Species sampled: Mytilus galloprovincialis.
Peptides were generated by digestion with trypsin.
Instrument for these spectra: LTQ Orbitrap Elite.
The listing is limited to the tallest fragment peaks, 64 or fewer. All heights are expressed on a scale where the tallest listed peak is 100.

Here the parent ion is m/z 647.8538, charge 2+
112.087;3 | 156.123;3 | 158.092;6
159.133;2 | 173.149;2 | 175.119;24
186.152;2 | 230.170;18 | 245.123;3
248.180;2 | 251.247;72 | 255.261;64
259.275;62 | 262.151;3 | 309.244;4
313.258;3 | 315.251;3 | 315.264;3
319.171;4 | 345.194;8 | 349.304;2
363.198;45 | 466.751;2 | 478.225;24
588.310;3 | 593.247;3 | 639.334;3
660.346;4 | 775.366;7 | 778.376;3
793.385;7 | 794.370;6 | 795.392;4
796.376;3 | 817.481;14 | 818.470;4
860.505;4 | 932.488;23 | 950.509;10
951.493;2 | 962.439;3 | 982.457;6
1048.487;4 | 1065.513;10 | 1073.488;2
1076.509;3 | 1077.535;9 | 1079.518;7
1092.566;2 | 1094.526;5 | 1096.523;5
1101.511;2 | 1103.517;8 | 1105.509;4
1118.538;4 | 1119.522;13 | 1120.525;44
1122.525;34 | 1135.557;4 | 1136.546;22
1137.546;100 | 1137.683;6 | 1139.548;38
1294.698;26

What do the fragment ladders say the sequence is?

Precursor record: m/z 647.8538 | charge 2+ | neutral mass 1293.693 Da.

Reading from the C-terminal end, the y series starts at water plus a proton (19.018):
y1 175.119: +156.101 = R
y2 262.151: +87.032 = S
y3 363.198: +101.047 = T
y4 478.225: +115.027 = D
y5 593.247: +115.022 = D
y6 950.509: +357.262 = K(+229.16)
Last y ion to MH+: 344.19 = D with the terminal +229.16

b ions, from the N-terminus, starting at a proton (1.007):
b1 345.194: +344.187 = D with the terminal +229.16
b3 817.481: +472.287 = maybe D + K(+229.16); order not shown

The matching sequence is [TMT6plex]-DK[TMT6plex]DDTSR, which has a calculated mass of 1293.693 Da.

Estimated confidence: almost certain, 99%
Fragment annotation: [(175.119, "y_1+"), (262.151, "y_2+"), (363.198, "y_3+"), (478.225, "y_4+"), (593.247, "y_5+"), (950.509, "y_6+"), (345.194, "b_1+"), (817.481, "b_3+"), (158.092, "y_1-NH3+"), (245.123, "y_2-NH3+"), (639.334, "prec-NH3++"), (1294.698, "prec+"), (112.087, "imm. R-NH3"), (230.170, "tag ion")]